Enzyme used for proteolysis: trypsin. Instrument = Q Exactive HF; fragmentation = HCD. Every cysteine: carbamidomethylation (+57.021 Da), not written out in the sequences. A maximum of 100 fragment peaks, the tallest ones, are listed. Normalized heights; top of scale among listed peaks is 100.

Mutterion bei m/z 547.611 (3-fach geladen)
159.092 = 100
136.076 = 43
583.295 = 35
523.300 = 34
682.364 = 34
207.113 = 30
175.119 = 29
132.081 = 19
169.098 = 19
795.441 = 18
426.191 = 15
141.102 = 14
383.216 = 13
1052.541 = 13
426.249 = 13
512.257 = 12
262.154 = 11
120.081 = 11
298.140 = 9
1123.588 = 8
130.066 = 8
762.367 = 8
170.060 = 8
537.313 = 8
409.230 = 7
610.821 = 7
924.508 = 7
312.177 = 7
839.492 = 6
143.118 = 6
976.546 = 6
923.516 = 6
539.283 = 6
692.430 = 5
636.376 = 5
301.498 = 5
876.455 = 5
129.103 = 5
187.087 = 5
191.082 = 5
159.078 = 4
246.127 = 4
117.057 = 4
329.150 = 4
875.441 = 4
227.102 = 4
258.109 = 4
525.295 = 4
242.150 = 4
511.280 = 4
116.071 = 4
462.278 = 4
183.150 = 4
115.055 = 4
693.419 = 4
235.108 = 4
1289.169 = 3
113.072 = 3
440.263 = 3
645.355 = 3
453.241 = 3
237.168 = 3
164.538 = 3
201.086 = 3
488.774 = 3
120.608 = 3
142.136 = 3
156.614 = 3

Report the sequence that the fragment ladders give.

With a charge of 3+, the precursor at m/z 547.611 amounts to 1639.811 Da as a neutral molecule.

y ions in order from the C-terminus, measured from water plus a proton (19.018):
y1 175.119: +156.101 = R
y2 312.177: +137.058 = H
y3 383.216: +71.039 = A
y4 512.257: +129.041 = E
y5 583.295: +71.038 = A
y6 682.364: +99.069 = V
y7 795.441: +113.077 = L/I
y8 923.516: +128.075 = Q
y9 1052.541: +129.025 = E
y10 1123.588: +71.047 = A
Delta mass, final y ion to intact peptide (MH+): 517.23 = residues left unassigned

The steps fix (517.23 Da)AEQLVAEAHR, where a mass stands for residues that they leave open. L = Leu or Ile.

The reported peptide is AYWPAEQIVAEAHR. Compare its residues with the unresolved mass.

The gap of 517.23 is AYWP, calculated 517.233.
Peptide mass: 1639.811 Da (calculated).

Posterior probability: 99%
What each peak is: 136.08 = imm. Y; 141.10 = int(PA-CO); 159.09 = imm. W; 169.10 = int(PA); 175.12 = y1; 201.09 = int(AE); 207.11 = a2; 235.11 = b2; 242.15 = int(QI); 258.11 = int(EQ); 298.14 = int(PAE); 312.18 = y2; 383.22 = y3; 512.26 = y4; 539.28 = int(PAEQI); 583.30 = y5; 610.82 = y11++; 682.36 = y6; 795.44 = y7; 923.52 = y8; 1052.54 = y9; 1123.59 = y10